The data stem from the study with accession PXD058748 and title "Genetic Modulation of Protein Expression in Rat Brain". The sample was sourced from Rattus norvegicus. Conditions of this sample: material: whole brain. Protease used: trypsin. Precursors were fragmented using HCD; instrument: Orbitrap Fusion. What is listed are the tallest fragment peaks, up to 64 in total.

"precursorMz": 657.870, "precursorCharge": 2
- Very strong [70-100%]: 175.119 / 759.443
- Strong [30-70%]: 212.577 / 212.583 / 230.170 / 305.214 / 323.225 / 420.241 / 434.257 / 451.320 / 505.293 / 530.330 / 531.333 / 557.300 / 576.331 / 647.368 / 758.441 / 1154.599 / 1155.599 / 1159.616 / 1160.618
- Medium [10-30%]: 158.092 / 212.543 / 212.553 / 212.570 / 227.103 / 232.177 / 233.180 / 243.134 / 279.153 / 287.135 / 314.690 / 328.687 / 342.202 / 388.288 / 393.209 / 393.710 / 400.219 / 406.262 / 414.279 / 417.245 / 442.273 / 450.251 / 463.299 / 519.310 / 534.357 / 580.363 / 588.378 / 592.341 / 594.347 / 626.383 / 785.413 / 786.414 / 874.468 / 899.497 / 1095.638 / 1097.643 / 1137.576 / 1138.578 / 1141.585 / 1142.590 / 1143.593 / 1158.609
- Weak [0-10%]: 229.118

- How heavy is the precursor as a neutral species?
  1313.725 Da, i.e. (m/z − 1.00728) × 2.

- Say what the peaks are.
  175.119: y1 | 417.245: y3 | 530.330: y4 | 758.441: y6 | 442.273: b1 | 557.300: b2 | 785.413: b4 | 393.209: b4++ | 158.092: y1-NH3 | 287.135: y2-NH3 | 400.219: y3-NH3 | 414.279: a1 | 305.214: whole tag

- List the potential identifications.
  (tmtpro)-HDVELLER
Est. probability: 95%

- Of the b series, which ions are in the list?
  b1, b2 and b4.

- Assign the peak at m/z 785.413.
  Ion b4 is the peak at m/z 785.413: the first 4 residues (HDVE), charge 1+.

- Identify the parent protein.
  Aspartate beta-hydroxylase domain-containing protein 2 (Asphd2, Q5HZW3), residues 160 to 167.

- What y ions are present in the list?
  y1, y3, y4 and y6.